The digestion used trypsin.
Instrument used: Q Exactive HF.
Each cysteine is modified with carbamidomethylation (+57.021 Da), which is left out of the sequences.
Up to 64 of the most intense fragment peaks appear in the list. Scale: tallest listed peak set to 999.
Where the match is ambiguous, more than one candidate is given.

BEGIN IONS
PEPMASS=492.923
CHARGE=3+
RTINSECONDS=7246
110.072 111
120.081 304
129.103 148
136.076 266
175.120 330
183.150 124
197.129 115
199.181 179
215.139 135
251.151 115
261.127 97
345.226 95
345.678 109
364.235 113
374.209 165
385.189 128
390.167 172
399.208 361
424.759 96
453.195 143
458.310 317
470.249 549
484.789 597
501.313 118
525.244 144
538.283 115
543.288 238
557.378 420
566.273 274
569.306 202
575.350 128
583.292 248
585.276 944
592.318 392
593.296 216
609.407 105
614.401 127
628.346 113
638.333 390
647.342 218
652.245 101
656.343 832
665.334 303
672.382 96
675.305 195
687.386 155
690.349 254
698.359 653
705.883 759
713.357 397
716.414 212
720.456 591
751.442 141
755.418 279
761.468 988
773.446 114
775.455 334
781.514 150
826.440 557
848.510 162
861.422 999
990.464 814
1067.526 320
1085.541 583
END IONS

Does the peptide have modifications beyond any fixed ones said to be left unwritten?
Yes. Modification entry: oxidation on M3.

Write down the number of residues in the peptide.
It has 12 residues.

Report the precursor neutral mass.
The value is 1475.747 Da, the product of (m/z − 1.00728) and 3.

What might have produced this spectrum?
1) LIM(ox)LEYLDASHR (0.99)

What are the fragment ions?
110.072 imm H
136.076 imm Y
175.120 y1+
199.181 a2+
374.209 b3+
390.167 int M(ox)LE
399.208 y3+
470.249 y4+
585.276 y5+
698.359 y6+
861.422 y7+
990.464 y8+
1085.541 y9-H2O+

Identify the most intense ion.
m/z: 861.422 | Ion: y7+ | Description: the last 7 residues (YLDASHR), charge 1+

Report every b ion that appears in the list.
b3.